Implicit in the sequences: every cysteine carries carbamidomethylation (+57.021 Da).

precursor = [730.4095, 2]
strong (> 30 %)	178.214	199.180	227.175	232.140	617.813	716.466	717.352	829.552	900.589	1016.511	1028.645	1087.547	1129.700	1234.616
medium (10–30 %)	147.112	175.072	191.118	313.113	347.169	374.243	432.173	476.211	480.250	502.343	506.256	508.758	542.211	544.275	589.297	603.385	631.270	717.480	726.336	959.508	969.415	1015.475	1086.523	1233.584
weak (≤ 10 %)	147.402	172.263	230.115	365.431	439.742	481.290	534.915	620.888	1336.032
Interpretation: DSQTQAILTK[+114.0429]LK, 95%; else DSQTQAILTKLK[+114.0429], 5%
The peaks do not settle the modification site.
Calculated mass: 1458.8042 Da
Mass error: +0.2 ppm
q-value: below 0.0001
From protein: COP9 signalosome complex subunit 1 (GPS1, Q13098)
Residues the ladder does not order: D1-Q3, K10-L11
Identified fragments (best match): y1 147.112; y3 502.343; y4 603.385; y5 716.466; y6 829.552; y7 900.589; y8 1028.645; y9 1129.700; b4 432.173; b6 631.270; b3-H2O 313.113; b7-H2O 726.336; a2 175.072

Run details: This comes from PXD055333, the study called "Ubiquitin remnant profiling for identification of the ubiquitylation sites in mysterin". Sample species: Homo sapiens. Sample conditions: strain: HEK293T; material: cells; genotype: mysterin wild type overexpression; extract: K-ε-GG ubiquitin remnant peptide enrichment. The digesting enzyme was trypsin. Mass spectrometer: Orbitrap Fusion Lumos. Fragmentation method: HCD.